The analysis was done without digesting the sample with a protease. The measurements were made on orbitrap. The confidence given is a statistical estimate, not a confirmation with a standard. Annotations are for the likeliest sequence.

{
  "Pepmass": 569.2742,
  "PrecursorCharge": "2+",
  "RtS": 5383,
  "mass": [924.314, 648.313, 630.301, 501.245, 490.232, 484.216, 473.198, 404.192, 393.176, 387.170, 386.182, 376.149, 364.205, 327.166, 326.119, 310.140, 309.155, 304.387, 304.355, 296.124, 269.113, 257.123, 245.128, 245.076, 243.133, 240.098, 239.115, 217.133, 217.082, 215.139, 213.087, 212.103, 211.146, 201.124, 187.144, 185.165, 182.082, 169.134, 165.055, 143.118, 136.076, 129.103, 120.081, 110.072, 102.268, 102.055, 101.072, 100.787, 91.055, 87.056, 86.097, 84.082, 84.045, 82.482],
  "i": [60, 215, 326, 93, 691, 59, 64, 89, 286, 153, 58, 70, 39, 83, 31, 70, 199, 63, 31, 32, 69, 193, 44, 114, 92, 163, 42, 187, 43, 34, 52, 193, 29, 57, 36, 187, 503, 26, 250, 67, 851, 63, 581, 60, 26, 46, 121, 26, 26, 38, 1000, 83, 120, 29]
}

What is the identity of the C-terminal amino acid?
Y, tyrosine.

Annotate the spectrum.
imm Y 136.08; y4 490.23; imm F 120.08; y1 182.08; b5-H2O 630.30; y3 393.18; b5 648.31; internal-PPN 309.16; internal-PN 212.10; b2 257.12; internal-FP-CO 217.13; b2-NH3 240.10; b3-NH3 387.17; a1 101.07; imm Q-NH3 84.05; b4 501.25; b3 404.19; y3-NH3 376.15; y4-NH3 473.20; b4-NH3 484.22; b3-H2O 386.18; internal-FP 245.13; b2-H2O 239.12; imm N 87.06; y2 296.12

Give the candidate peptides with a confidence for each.
QQFPFPPNY (99%)

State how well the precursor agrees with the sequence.
The calculated m/z equals 569.2718; accordingly, the error equals +4.2 ppm.

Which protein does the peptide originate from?
Nuclear receptor coactivator 2 (NCOA2, Q15596), residues 1297 to 1305.

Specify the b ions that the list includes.
b2, b3, b4 and b5.

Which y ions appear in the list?
y1, y2, y3 and y4.